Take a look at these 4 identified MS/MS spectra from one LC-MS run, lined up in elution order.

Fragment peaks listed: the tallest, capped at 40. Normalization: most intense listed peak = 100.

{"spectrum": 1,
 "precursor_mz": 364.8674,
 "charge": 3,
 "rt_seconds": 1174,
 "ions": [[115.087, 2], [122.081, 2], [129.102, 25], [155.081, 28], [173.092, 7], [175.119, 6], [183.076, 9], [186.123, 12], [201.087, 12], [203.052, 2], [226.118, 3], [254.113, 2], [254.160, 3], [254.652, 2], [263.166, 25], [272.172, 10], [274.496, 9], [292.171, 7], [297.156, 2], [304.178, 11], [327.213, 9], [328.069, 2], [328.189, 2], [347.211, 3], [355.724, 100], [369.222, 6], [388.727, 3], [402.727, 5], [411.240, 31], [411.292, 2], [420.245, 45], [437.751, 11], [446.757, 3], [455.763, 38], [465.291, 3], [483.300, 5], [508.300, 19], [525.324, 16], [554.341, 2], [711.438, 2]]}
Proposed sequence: [Gln->pyro-Glu]-QAAEGKPRPR
Confidence: 0.99
Also possible: none close
Calculated mass: 1091.5836 Da; Intensity explained: 75%; Cleavages seen: 7 of 9; Protein: Phospholipase A and acyltransferase 5 (PLAAT5, Q96KN8); Residues: 122-131; Species: Homo sapiens; Measured neutral mass: 1091.580 Da; Order not shown by the fragments: Q1-A2, P7-R8
Explained peaks:
* 355.72 = y6²⁺
* 420.25 = y7²⁺
* 455.76 = y8²⁺
* 155.08 = a2
* 263.17 = y4²⁺
* 508.30 = y4-NH3
* 525.32 = y4
* 186.12 = int. GK
* 201.09 = int. AE
* 304.18 = y8³⁺
* 272.17 = y2
* 183.08 = b2
* 327.21 = y5²⁺
* 173.09 = int. AE-CO
* 175.12 = y1
* 446.76 = y8-H2O²⁺
* 347.21 = y6-NH3²⁺
* 254.16 = y2-H2O
* 226.12 = a3
* 254.11 = b3
* 254.65 = y4-NH3²⁺

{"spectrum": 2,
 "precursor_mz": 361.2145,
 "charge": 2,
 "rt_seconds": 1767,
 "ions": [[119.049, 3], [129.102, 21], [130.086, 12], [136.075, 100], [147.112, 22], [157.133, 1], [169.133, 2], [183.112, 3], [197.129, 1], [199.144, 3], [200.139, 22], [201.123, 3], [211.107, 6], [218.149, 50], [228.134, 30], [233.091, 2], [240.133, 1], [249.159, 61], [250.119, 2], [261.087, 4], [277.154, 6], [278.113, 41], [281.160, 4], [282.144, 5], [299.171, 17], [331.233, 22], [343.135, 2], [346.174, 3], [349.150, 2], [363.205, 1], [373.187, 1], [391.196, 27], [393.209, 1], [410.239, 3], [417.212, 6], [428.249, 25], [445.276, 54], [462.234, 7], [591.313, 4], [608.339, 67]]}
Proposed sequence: LYNLAK
Confidence: 0.99
Also possible: none close
Calculated mass: 720.4170 Da; Intensity explained: 92%; Cleavages seen: 5 of 5; Protein: Deubiquitinating protein VCPIP1 (VCPIP1, Q96JH7); Residues: 491-496; Species: Homo sapiens; Measured neutral mass: 720.414 Da; Order not shown by the fragments: none
Explained peaks:
* 136.08 = immonium Y
* 608.34 = y5
* 249.16 = a2
* 445.28 = y4
* 218.15 = y2
* 278.11 = int. YN
* 228.13 = int. NL
* 391.20 = b3
* 428.25 = y4-NH3
* 200.14 = y2-H2O
* 331.23 = y3
* 147.11 = y1
* 129.10 = y1-H2O
* 299.17 = int. NLA
* 130.09 = y1-NH3
* 462.23 = int. YNLA
* 277.15 = b2
* 591.31 = y5-NH3
* 201.12 = y2-NH3
* 250.12 = int. YN-CO
* 363.21 = a3
* 373.19 = b3-H2O

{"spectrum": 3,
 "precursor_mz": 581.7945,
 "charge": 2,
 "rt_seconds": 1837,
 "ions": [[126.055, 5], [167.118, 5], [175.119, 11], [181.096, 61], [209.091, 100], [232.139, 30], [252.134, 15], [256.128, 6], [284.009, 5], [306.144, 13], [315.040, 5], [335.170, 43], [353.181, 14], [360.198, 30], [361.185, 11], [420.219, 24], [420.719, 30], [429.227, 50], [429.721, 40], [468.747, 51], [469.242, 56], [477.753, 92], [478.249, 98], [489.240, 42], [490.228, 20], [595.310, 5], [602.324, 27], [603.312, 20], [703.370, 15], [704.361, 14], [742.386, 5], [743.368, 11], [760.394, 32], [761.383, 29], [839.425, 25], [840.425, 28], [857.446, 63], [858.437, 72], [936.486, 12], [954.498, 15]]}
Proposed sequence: [Gln->pyro-Glu]-QPPPGTLEQGR
Confidence: 0.99
Also possible: none close
Calculated mass: 1161.5778 Da; Intensity explained: 66%; Cleavages seen: 9 of 10; Protein: Phospholipase A and acyltransferase 5 (PLAAT5, Q96KN8); Residues: 75-85; Species: Homo sapiens; Measured neutral mass: 1161.574 Da; Order not shown by the fragments: Q1-P2
Explained peaks:
* 209.09 = b2
* 477.75 = y9²⁺
* 857.45 = y8
* 181.10 = a2
* 469.24 = y9-NH3²⁺
* 468.75 = y9-H2O²⁺
* 429.23 = y8²⁺
* 489.24 = y4
* 760.39 = y7
* 232.14 = y2
* 360.20 = y3
* 840.43 = y8-NH3
* 602.32 = y5
* 420.22 = y8-H2O²⁺
* 954.50 = y9
* 703.37 = y6
* 252.13 = int. PPG
* 353.18 = int. PPGT
* 306.14 = b3
* 936.49 = y9-H2O
* 175.12 = y1
* 743.37 = y7-NH3
* 256.13 = int. PGT
* 742.39 = y7-H2O
* 595.31 = int. PPGTLE

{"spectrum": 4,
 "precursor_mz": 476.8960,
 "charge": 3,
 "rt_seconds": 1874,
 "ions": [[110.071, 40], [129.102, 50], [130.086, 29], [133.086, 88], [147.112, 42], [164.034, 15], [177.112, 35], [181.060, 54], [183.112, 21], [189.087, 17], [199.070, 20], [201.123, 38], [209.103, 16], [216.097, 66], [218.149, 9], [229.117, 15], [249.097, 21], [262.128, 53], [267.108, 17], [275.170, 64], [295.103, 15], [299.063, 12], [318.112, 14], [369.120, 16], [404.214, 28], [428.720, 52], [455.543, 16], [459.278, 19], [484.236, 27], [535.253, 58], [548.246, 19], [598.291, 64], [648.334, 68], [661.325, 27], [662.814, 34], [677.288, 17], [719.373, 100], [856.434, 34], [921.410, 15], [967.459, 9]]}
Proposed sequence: SQQ[Deamidated]VEHALMEGAK
Confidence: 0.98
Also possible: none close
Calculated mass: 1427.6715 Da; Intensity explained: 68%; Cleavages seen: 9 of 12; Protein: Phospholipase A and acyltransferase 5 (PLAAT5, Q96KN8); Residues: 247-259; Species: Homo sapiens; Measured neutral mass: 1427.666 Da; Order not shown by the fragments: S1-Q2, Q3-E5
Explained peaks:
* 719.37 = y7
* 648.33 = y6
* 216.10 = b2
* 598.29 = y11-H2O²⁺
* 275.17 = y3
* 535.25 = y5
* 428.72 = y8²⁺
* 129.10 = y1-H2O
* 147.11 = y1
* 110.07 = immonium H
* 201.12 = y2-NH3
* 662.81 = y12-NH3²⁺
* 856.43 = y8
* 130.09 = y1-NH3
* 404.21 = y4
* 484.24 = y9-H2O²⁺
* 249.10 = int. EH-H2O
* 199.07 = b2-NH3
* 267.11 = int. EH
* 209.10 = int. HA
* 229.12 = int. Q[Deamidated]V
* 318.11 = int. MEG
* 967.46 = y9-H2O
* 218.15 = y2

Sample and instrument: Material from Homo sapiens was analysed. The digest was prepared with trypsin. The spectra were recorded with HCD fragmentation.